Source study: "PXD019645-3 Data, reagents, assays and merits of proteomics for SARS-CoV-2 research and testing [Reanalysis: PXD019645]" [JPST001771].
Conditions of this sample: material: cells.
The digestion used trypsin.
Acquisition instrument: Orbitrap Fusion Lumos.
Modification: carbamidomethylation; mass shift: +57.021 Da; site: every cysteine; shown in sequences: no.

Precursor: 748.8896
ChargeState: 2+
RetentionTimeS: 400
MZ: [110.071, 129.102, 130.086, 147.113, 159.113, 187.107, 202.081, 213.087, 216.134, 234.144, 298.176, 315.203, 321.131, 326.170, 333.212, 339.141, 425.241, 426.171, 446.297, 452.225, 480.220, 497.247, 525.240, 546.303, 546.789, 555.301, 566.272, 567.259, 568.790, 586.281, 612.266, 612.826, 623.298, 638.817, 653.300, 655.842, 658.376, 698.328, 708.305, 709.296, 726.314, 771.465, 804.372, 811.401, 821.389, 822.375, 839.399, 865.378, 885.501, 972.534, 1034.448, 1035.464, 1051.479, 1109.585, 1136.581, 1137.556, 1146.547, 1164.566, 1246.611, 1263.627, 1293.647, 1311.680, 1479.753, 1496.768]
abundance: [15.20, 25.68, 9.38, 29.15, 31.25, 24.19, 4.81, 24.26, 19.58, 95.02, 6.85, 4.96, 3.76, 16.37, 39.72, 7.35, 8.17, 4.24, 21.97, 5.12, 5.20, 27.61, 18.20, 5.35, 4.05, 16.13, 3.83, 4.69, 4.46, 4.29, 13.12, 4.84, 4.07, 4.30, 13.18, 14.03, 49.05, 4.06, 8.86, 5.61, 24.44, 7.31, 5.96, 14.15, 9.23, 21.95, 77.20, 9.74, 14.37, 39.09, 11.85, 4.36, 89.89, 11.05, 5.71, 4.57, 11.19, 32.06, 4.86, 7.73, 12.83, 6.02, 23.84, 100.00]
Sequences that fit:
1) SVSNHSNLPDIVSK | 0.99
Modified residues: none; Calculated mass: 1495.7631 Da; Mass error: +1.1 ppm; Intensity explained: 88%; Bond coverage: 10 of 13; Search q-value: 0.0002; Neutral mass: 1495.765 Da; Order taken from the database: S1-V2, S3-N4, P9-D10
Interpreted peaks:
110.071,imm. H
129.102,y1-H2O
130.086,y1-NH3
147.113,y1
159.113,a2
187.107,b2
202.081,int. SN
213.087,int. PD
216.134,y2-H2O
234.144,y2
315.203,y3-H2O
321.131,int. SNH-H2O
326.170,int. LPD
333.212,y3
339.141,int. SNH
425.241,int. PDIV
426.171,int. SNHS
446.297,y4
452.225,int. HSNL
497.247,a5
525.240,b5
546.789,y10-NH3²⁺
555.301,y10²⁺
655.842,y12²⁺
658.376,y6
708.305,b7-H2O
726.314,b7
771.465,y7
811.401,a8
821.389,b8-H2O
822.375,b8-NH3
839.399,b8
885.501,y8
972.534,y9
1034.448,b10-NH3
1051.479,b10
1109.585,y10
1146.547,b11-H2O
1164.566,b11
1246.611,b12-NH3
1263.627,b12
1293.647,y12-NH3
1496.768,p